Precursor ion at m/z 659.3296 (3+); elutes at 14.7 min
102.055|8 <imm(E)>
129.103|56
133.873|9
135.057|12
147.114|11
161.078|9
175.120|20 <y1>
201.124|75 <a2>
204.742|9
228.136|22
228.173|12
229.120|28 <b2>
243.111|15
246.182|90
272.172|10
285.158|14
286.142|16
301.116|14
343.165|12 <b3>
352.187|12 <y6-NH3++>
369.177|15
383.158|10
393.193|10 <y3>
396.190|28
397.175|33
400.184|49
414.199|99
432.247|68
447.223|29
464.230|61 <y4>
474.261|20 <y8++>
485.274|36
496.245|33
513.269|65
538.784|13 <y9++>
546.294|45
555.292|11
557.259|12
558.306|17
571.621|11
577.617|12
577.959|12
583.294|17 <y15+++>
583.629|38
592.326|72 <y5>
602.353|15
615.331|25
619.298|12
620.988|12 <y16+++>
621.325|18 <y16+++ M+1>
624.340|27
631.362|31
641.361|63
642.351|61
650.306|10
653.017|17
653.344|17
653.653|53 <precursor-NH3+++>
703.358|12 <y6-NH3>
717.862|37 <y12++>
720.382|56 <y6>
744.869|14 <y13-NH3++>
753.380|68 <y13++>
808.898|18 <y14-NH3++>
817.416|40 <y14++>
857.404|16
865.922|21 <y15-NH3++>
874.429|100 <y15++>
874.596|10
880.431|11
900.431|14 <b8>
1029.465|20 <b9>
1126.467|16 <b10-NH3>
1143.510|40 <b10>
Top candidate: DLNQASRDENIQKAMSR
Assignment confidence: 99%
Also possible: none in contention
Modified residues: none; Formula: C78H134N28O30S; Error: +6.5 ppm; Intensity explained: 42%; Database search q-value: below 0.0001; Protein: Lactate utilization protein B (DEACI_1100, A0A8S0XVQ3)

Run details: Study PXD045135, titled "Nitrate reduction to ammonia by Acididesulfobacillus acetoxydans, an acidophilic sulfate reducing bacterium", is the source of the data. The sample was sourced from Acididesulfobacillus acetoxydans. Sample details: strain: DSM 29876; material: cells; medium: anoxic basal medium with glycerol and yeast extract; time: mid-exponential phase; treatment: sulfate as electron acceptor (20 mM sulfate). Enzyme: trypsin. Which instrument and fragmentation? Orbitrap Exploris 480 and HCD.